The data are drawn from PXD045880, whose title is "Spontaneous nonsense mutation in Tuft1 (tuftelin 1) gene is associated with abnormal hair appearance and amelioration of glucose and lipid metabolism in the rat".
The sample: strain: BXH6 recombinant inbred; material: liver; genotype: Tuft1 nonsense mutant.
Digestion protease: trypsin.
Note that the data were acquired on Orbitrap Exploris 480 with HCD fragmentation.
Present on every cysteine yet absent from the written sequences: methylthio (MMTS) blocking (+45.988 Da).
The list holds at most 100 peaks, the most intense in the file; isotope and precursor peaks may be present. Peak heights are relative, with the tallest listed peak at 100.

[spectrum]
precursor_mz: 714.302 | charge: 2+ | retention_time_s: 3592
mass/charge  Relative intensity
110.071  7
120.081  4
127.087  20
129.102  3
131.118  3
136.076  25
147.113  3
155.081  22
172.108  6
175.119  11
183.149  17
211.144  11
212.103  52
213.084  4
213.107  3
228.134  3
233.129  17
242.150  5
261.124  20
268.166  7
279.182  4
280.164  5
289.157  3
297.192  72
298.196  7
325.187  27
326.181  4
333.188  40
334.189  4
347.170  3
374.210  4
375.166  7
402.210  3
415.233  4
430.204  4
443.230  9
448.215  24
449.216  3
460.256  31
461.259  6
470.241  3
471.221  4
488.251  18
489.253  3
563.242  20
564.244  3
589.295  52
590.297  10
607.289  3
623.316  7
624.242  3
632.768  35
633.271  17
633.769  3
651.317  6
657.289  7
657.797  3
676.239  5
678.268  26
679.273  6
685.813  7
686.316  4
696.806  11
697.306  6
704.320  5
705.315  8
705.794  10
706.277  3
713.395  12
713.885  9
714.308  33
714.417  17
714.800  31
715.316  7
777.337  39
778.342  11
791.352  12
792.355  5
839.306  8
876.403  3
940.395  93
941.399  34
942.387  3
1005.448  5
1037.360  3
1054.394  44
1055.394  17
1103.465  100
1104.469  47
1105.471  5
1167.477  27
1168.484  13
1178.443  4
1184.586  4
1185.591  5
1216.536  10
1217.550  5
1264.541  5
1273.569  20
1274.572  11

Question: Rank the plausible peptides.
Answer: YPLNCSDPTSER
Probability: 0.99

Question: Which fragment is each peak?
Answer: 175.119 = y1, 589.295 = y5, 704.320 = y6, 791.352 = y7, 1054.394 = y9, 1167.477 = y10, 1264.541 = y11, 632.768 = y11++, 261.124 = b2, 374.210 = b3, 488.251 = b4, 839.306 = b7, 1037.360 = y9-NH3, 470.241 = b4-H2O, 471.221 = b4-NH3, 233.129 = a2, 460.256 = a4, 705.794 = prec-NH3++, 325.187 = PLN internal, 676.239 = PLNCSD internal, 136.076 = imm Y, 461.259 = a4 isotope, 489.253 = b4 isotope, 590.297 = y5 isotope, 633.271 = y11++ isotope, 633.769 = y11++ 2nd isotope, 792.355 = y7 isotope, 1055.394 = y9 isotope, 1168.484 = y10 isotope

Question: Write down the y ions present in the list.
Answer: y1, y5, y6, y7, y9, y10 and y11.

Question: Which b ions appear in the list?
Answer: b2, b3, b4 and b7.